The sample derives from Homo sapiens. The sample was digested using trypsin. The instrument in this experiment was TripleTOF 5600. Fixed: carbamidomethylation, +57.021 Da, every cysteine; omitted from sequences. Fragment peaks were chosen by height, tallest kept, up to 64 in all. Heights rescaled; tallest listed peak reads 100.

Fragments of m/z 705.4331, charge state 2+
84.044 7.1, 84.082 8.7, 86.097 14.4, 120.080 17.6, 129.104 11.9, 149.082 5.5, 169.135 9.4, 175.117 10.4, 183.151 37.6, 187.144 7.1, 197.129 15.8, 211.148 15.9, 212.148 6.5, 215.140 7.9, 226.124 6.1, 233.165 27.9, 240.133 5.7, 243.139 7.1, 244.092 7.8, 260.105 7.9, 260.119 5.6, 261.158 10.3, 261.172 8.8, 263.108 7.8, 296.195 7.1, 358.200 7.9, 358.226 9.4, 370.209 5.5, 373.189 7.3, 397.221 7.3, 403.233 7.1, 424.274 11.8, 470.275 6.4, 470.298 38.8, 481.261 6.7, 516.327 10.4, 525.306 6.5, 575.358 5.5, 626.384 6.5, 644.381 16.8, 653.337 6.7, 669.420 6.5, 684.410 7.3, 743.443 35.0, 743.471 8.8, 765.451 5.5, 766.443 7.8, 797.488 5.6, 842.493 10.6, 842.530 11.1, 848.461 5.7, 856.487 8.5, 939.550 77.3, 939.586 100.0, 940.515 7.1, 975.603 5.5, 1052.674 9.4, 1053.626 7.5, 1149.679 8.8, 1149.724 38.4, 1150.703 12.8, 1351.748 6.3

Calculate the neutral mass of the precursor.
(m/z − 1.00728) × 2 = 1408.852 Da.

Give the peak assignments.
84.044 → immonium Q-NH3
86.097 → immonium L/I
120.080 → immonium F
175.117 → y1
233.165 → a2
261.158 → b2
296.195 → int PVV
403.233 → y3
470.275 → y8++
575.358 → y10++
644.381 → y5
743.443 → y6
842.493 → y7
939.550 → y8
1149.679 → y10

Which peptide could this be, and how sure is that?
FLPLPVVQLLDR - confident, 99%

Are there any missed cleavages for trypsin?
Zero.

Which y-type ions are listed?
y1, y3, y5, y6, y7, y8 and y10.

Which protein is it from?
All-trans-retinol 13,14-reductase (RETSAT, Q6NUM9), residues 213 to 224.

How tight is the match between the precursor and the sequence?
The calculated m/z equals 705.4294; accordingly, the error equals +5.3 ppm.